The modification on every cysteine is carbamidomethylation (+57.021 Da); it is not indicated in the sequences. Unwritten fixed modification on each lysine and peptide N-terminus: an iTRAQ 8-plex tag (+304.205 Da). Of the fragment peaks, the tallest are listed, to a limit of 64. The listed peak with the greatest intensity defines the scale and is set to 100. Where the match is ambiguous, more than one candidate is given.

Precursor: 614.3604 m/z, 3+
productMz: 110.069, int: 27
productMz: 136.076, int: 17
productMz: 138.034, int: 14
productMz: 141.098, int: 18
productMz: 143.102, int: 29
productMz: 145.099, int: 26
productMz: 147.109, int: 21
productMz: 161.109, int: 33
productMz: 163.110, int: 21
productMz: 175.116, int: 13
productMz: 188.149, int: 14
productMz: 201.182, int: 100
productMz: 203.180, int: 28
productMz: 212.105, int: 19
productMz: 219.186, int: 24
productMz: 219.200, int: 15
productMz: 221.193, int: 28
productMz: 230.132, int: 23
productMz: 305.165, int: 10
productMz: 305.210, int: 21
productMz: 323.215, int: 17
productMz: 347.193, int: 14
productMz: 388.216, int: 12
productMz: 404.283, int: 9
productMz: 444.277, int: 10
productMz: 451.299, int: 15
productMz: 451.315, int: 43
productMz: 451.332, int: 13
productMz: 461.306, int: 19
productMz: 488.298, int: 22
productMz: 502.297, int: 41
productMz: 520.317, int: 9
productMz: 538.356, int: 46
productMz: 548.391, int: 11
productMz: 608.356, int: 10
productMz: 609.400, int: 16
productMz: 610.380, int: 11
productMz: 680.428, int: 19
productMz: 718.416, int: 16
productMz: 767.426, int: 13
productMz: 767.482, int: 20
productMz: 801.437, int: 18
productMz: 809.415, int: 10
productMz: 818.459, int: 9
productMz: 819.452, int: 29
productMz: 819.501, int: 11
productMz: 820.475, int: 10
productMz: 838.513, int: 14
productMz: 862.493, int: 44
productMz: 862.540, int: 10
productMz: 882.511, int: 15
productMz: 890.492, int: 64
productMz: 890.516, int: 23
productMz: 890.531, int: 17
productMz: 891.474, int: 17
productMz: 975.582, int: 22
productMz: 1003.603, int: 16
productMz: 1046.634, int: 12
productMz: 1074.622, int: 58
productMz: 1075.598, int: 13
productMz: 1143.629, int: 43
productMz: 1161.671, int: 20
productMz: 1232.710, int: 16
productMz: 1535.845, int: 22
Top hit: RQETALASAASK
Confidence: very strong
Modified residues: only the fixed ones | Molecular formula: C64[13C]14H137N23[15N]2O25 | Theoretical neutral mass: 1840.0628 Da | Matched intensity: 34% | Protein: aspartate--tRNA ligase (Ahy_B06g085686, A0A444YV98) | Position in protein: 41-52 | Organism: Arachis hypogaea | Precursor neutral mass: 1840.059 Da | Order not fixed by the main ion series: Q2-E3
What each peak is:
451.315 y1
461.306 b1
502.297 b6^2
538.356 y2
608.356 prec-18^3
680.428 y4
718.416 b3
801.437 b4-18
819.452 b4
820.475 y6-18
890.492 b5
1003.603 b6
1046.634 a7
1074.622 b7
1143.629 b8-18
1161.671 b8
1232.710 b9

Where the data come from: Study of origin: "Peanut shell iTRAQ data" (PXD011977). Taxon: Arachis hypogaea. Experimental condition: run type: fraction series; material: shell; extract: high-pH reversed-phase peptide fraction; itraq channels: mixed treatment conditions. The digesting enzyme was trypsin. Data were collected on TripleTOF 5600.